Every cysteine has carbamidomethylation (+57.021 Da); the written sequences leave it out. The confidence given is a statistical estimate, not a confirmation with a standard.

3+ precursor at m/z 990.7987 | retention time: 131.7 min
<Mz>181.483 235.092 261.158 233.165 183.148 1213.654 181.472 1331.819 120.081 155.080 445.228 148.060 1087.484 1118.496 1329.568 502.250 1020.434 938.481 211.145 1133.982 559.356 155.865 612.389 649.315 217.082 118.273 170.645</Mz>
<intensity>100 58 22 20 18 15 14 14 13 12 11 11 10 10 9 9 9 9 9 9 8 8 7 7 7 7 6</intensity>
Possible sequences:
#1 LFVGGLNFNTDEQALEDHFSSFGPISE (tentative)
Assignments: 120.081 -> imm F, 148.060 -> y1, 217.082 -> y2-18, 233.165 -> a2, 235.092 -> y2, 261.158 -> b2, 445.228 -> y4, 502.250 -> y5, 649.315 -> y6

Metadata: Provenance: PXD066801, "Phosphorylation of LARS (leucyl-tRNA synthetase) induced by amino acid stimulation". The sample is from Homo sapiens. Conditions of this sample: strain: HEK293T; material: cells; genotype: overexpression of FLAG-tagged LARS; extract: anti-FLAG affinity purification, in-gel digest of LARS band. Protease: trypsin. Which instrument? Orbitrap Eclipse.